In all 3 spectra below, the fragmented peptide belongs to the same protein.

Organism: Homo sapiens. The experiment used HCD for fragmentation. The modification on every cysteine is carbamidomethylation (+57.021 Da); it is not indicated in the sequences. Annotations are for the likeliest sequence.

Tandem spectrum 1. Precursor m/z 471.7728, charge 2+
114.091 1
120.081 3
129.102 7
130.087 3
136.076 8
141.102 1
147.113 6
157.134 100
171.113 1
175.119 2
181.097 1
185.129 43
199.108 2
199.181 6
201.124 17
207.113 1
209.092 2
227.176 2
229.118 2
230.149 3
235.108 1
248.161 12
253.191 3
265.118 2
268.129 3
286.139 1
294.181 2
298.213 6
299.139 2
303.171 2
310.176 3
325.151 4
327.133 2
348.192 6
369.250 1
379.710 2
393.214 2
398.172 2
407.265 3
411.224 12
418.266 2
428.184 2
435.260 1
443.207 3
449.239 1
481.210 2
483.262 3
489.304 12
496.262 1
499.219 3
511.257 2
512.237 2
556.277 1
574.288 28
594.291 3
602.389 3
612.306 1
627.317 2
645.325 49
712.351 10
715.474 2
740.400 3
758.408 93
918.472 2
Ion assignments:
m/z 129.102: y1-H2O
m/z 130.087: y1-NH3
m/z 136.076: immonium Y
m/z 147.113: y1
m/z 157.134: a2
m/z 185.129: b2
m/z 199.181: internal II-CO
m/z 207.113: internal AY-CO
m/z 227.176: internal II
m/z 230.149: y2-H2O
m/z 235.108: internal AY
m/z 248.161: y2
m/z 265.118: internal YT
m/z 298.213: b3
m/z 299.139: internal YY-CO
m/z 327.133: internal YY
m/z 348.192: internal IAY
m/z 369.250: b4
m/z 379.710: y6++
m/z 393.214: y3-H2O
m/z 398.172: internal AYY
m/z 411.224: y3
m/z 428.184: internal YYT
m/z 499.219: internal AYYT
m/z 511.257: internal IAYY
m/z 556.277: y4-H2O
m/z 574.288: y4
m/z 627.317: y5-H2O
m/z 645.325: y5
m/z 740.400: y6-H2O
m/z 758.408: y6
Possible peptides:
1. AIIAYYTK, probability 90%

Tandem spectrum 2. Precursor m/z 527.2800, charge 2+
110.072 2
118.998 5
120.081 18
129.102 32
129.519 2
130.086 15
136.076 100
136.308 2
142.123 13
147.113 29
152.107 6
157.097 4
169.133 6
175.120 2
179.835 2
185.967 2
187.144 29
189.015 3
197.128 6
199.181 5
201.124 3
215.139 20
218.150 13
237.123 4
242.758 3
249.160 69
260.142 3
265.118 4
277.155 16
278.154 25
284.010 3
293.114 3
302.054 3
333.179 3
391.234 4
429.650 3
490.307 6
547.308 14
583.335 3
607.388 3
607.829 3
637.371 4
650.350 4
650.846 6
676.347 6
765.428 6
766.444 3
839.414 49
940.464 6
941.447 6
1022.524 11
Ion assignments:
m/z 129.102: y1-H2O
m/z 130.086: y1-NH3
m/z 136.076: immonium Y
m/z 147.113: y1
m/z 187.144: a2
m/z 197.128: b2-H2O
m/z 201.124: y2-NH3
m/z 215.139: b2
m/z 218.150: y2
m/z 237.123: internal TY-CO
m/z 265.118: internal TY
m/z 293.114: internal YE
m/z 333.179: y3
m/z 547.308: y5
m/z 676.347: y6
m/z 839.414: y7
m/z 940.464: y8
Possible peptides:
1. LTYETLDAK, probability 90%

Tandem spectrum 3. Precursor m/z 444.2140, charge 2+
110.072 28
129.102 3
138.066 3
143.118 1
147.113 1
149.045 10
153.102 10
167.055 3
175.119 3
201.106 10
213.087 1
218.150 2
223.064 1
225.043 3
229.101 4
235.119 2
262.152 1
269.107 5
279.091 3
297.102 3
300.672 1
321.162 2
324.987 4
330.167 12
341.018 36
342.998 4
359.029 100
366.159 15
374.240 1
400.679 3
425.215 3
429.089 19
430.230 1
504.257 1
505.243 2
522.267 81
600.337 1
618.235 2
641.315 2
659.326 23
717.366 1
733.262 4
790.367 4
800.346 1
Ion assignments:
m/z 110.072: immonium H
m/z 175.119: y1
m/z 201.106: a2
m/z 229.101: b2
m/z 235.119: internal HP
m/z 262.152: y2
m/z 269.107: internal MH
m/z 321.162: y5-H2O++
m/z 330.167: y5++
m/z 366.159: b3
m/z 425.215: y3
m/z 504.257: y4-H2O
m/z 505.243: y4-NH3
m/z 522.267: y4
m/z 641.315: y5-H2O
m/z 659.326: y5
m/z 790.367: y6
Possible peptides:
1. PMHPYSR, probability 99%

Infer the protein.
ATP-dependent zinc metalloprotease YME1L1 (YME1L1, Q96TA2).

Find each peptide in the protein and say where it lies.
PMHPYSR (451-457), AIIAYYTK (604-611), LTYETLDAK (751-759).

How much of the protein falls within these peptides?
That is 24 of 773 residues, so 3%.